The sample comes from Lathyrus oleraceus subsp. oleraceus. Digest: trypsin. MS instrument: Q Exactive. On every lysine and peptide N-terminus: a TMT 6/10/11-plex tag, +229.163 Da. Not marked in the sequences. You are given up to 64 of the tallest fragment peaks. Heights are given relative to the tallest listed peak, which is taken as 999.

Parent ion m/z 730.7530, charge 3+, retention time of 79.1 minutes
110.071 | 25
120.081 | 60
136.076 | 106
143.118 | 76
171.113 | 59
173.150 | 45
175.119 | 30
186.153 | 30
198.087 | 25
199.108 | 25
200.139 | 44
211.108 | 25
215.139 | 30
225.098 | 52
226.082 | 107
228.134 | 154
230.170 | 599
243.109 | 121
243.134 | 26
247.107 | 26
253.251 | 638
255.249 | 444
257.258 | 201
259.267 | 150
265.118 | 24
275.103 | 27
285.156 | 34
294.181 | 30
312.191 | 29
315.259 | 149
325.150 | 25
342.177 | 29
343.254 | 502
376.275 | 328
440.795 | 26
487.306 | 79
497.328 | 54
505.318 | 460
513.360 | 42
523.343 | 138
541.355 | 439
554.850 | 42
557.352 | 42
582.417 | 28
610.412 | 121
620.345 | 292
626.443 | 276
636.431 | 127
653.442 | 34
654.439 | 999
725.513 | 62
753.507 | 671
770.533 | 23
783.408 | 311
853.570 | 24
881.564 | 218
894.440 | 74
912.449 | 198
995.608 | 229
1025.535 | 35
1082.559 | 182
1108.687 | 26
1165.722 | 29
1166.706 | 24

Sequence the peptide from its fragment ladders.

The precursor sits at m/z 730.7530 with charge 3+, so the neutral mass is 2189.237 Da.

Here is the y series, read from the C-terminus and starting from water plus a proton (19.018):
y1 376.275: +357.257 = K(+229.16)
y2 505.318: +129.043 = E
y3 620.345: +115.027 = D
y4 783.408: +163.063 = Y
y5 912.449: +129.041 = E
y6 1025.535: +113.086 = L/I
y7 1082.559: +57.024 = G
Step from the final y ion to the whole peptide (MH+): 1107.69 = unidentified residues

b series (read from the N-terminus; start 1.007, a proton):
b1 343.254: +342.247 = L/I with the terminal +229.16
b3 541.355: +198.101 = a gap that fits P + T (order open)
b4 654.439: +113.084 = L/I
b5 753.507: +99.068 = V
b6 881.564: +128.057 = Q
b7 995.608: +114.044 = N
b8 1108.687: +113.079 = L/I
b9 1165.722: +57.035 = G

Putting the steps together: L[gap 198.101]LVQNLGLEYDEK. This is not a full sequence. L is written for L/I.

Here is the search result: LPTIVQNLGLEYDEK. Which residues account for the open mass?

PT weighs 198.100, for the gap of 198.101.
Calculated mass 2189.235 Da; observed 2189.237 Da.

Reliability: confident, 99%
Peak identities:
mz,ion
654.439,b4
753.507,b5
230.170,tag ion
343.254,b1
505.318,y2
541.355,b3
376.275,y1
783.408,y4
620.345,y3
626.443,a4
995.608,b7
881.564,b6
912.449,y5
1082.559,y7
228.134,int VQ
315.259,a1
523.343,b3-H2O
636.431,b4-H2O
243.109,int QN
136.076,imm(Y)
487.306,y2-H2O
143.118,int LG-CO
894.440,y5-H2O
725.513,a5
171.113,int LG
200.139,int VQ-CO
513.360,a3
1025.535,y6
285.156,int NLG
215.139,int TI
294.181,int PTI-H2O
1165.722,b9
342.177,int VQN
312.191,int PTI
1108.687,b8
243.134,int LE
199.108,int PT
853.570,a6